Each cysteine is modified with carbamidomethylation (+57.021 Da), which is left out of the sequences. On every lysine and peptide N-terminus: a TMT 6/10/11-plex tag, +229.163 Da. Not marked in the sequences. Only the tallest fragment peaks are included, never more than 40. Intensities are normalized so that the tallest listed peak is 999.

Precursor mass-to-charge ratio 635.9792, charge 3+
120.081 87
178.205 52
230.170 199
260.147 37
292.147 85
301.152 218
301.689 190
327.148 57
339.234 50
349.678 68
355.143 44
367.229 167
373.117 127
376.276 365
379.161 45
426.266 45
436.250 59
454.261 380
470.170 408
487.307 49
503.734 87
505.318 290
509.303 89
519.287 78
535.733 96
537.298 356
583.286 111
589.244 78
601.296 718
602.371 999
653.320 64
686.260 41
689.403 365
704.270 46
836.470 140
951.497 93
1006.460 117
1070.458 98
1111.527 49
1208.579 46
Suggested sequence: HSM[Oxidation]PPCDFSPEK
Posterior probability: 0.99
Other contenders: nothing close
Modified residues: oxidation on M3; Molecular formula: C77[13C]8H130N18[15N]2O25S2; Calculated mass: 1904.9167 Da; Error: -0.5 ppm; Matched intensity: 92%; Cleavages seen: 11 of 11; Source protein: Alanine--glyoxylate aminotransferase 2, mitochondrial (Agxt2, Q3UEG6); Location: 45-56; Neutral mass: 1904.916 Da; Order taken from the database: none
Annotated peaks:
120.081: imm(F)
230.170: cleaved tag
292.147: b3-H2O²⁺
301.152: b3²⁺
301.689: y3²⁺
339.234: a1
349.678: b4²⁺
355.143: int. PPC
367.229: b1
373.117: int. PCD
376.276: y1
426.266: a2
436.250: b2-H2O
454.261: b2
470.170: int. PPCD
487.307: y2-H2O
505.318: y2
535.733: b7²⁺
537.298: b3-CH4SO
583.286: b3-H2O
601.296: b3
602.371: y3
653.320: y9²⁺
689.403: y4
704.270: int. PPCDFS
836.470: y5
951.497: y6
1006.460: b7-CH4SO
1070.458: b7
1111.527: y7
1208.579: y8

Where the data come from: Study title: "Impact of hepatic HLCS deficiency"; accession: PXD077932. Sampled organism(s): Mus musculus. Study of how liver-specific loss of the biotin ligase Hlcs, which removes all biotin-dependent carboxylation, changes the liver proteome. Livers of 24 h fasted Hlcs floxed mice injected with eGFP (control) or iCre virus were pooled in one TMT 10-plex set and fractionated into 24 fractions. Sample details: run type: fraction series; material: liver; genotype: Hlcs floxed; time: 24 h fasted; tmt mix: eGFP-injected control and iCre-injected Hlcs liver knockout; fraction: 17. The sample was digested using trypsin. Instrument used: Orbitrap Fusion Lumos. Fragmentation used: HCD.